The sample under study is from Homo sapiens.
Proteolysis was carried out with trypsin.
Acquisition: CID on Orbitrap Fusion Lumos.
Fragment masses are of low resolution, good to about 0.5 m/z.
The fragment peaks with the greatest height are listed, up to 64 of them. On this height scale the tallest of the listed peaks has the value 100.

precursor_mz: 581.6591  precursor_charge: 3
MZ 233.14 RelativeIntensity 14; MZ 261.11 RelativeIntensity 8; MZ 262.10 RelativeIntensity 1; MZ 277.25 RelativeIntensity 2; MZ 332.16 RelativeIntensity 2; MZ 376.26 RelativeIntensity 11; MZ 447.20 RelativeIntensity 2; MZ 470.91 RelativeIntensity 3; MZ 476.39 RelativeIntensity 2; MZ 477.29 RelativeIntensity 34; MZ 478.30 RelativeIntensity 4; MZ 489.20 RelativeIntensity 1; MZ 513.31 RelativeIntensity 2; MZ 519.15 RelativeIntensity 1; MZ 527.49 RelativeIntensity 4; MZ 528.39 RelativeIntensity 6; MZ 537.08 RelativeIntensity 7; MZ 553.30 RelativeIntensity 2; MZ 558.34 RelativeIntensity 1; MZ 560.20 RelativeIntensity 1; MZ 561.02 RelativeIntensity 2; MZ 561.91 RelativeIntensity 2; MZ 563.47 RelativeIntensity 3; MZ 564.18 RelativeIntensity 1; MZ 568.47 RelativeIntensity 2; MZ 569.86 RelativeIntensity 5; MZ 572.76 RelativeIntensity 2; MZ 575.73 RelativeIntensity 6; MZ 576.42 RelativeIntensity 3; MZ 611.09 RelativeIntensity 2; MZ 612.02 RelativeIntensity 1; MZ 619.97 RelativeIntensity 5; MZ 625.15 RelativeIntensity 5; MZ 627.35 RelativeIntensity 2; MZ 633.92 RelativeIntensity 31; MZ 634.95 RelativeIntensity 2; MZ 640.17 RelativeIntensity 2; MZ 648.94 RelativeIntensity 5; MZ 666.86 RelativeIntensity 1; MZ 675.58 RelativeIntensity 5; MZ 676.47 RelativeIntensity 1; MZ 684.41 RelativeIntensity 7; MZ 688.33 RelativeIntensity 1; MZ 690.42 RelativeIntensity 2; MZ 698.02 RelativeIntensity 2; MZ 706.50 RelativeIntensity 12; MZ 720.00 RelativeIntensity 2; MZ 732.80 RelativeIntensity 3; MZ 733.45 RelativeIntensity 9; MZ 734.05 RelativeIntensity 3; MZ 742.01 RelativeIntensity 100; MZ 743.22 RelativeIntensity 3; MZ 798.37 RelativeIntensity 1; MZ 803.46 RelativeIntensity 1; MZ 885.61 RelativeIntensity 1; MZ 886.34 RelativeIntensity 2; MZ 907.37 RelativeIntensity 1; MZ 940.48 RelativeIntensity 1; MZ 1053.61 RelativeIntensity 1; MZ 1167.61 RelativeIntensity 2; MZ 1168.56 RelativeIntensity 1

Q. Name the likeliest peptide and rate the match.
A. FIADQLDHLNVTK(tmt)
Reliability: 99%

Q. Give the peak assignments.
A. 376.26 is y1 | 477.29 is y2 | 576.42 is y3 | 528.39 is y7++ | 648.94 is y9++ | 706.50 is y10++ | 742.01 is y11++ | 261.11 is b2 | 447.20 is b4 | 688.33 is b6 | 527.49 is b9++ | 1167.61 is b10 | 633.92 is b11++ | 684.41 is b12++ | 233.14 is a2 | 478.30 is y2 isotope | 1168.56 is b10 isotope

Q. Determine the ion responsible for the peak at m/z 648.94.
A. The m/z 648.94 peak is y9++, meaning the last 9 residues (QLDHLNVTK), charge 2+.